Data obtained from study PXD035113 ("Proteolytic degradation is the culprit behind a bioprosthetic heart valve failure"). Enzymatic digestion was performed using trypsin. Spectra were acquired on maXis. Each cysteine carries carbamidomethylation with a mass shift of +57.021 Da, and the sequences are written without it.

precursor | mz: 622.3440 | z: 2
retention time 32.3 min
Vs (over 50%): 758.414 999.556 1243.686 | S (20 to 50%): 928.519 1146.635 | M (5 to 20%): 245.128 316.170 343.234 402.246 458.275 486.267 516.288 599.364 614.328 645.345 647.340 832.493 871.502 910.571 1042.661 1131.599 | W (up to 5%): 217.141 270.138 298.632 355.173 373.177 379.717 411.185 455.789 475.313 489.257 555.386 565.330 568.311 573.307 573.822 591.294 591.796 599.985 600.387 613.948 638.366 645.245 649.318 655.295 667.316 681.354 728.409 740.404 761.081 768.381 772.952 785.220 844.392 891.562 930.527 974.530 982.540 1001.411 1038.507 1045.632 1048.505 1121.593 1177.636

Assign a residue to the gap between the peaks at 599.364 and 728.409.
Gap of 129.045 observed, consistent with residue mass 129.043 for glutamate (E).

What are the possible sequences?
PFAGILENGAVR
Certainty: 0.99

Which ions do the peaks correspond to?
  245.128 b2
  316.170 b3
  355.173 b4-18
  379.717 y7(2+)
  402.246 y4
  458.275 a5
  486.267 b5
  516.288 y5
  573.822 y11(2+)
  599.364 b6
  728.409 b7
  740.404 y7-18
  758.414 y7
  871.502 y8
  928.519 y9
  982.540 y10-17
  999.556 y10
  1146.635 y11
  1243.686 precursor

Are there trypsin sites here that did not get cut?
No, none.

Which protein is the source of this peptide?
Beta-2-glycoprotein 1 (APOH, P02749), residues 85 to 96.

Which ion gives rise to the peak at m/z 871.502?
Peak at m/z 871.502, assigned y8: the last 8 residues (ILENGAVR), charge 1+.

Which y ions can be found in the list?
y4, y5, y7, y8, y9, y10 and y11.